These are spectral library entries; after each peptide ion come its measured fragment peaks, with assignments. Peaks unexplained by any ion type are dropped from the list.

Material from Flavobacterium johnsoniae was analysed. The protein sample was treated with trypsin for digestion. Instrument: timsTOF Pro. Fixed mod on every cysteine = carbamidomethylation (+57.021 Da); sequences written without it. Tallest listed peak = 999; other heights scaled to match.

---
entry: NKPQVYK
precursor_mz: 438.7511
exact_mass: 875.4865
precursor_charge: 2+
mzs: [325.188, 340.198, 409.245, 453.284, 488.253, 519.293, 539.329, 550.301, 567.328, 634.357, 876.494]
intensities: [81, 38, 30, 35, 151, 33, 15, 52, 142, 999, 82]
annotation: ["internal PQV", "b3", "y3", "internal KPQV", "internal PQVY", "y4-H2O", "a5", "b5-NH3", "b5", "y5", "prec"]
Confidence in the match: 0.99

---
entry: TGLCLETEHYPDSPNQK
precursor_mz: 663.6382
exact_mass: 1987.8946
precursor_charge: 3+
mzs: [272.162, 432.192, 469.246, 486.268, 517.282, 527.266, 531.219, 543.255, 545.280, 607.776, 688.332, 713.817, 767.361, 785.379, 948.447, 1085.494, 1204.530, 1416.614, 1557.724, 1717.750, 1830.834, 1870.850, 1887.851, 1988.903]
intensities: [16, 60, 12, 20, 31, 14, 10, 45, 30, 13, 27, 28, 10, 236, 46, 11, 52, 22, 287, 561, 368, 11, 174, 999]
annotation: ["b3", "b4", "y4-NH3", "y4", "a5", "b5-H2O", "internal TEHY", "y9++", "b5", "y10++", "y6", "y12-H2O++", "y7-H2O", "y7", "y8", "y9", "b10", "b12", "y13", "y14", "y15", "y16-NH3", "y16", "prec"]
Confidence in the match: 0.99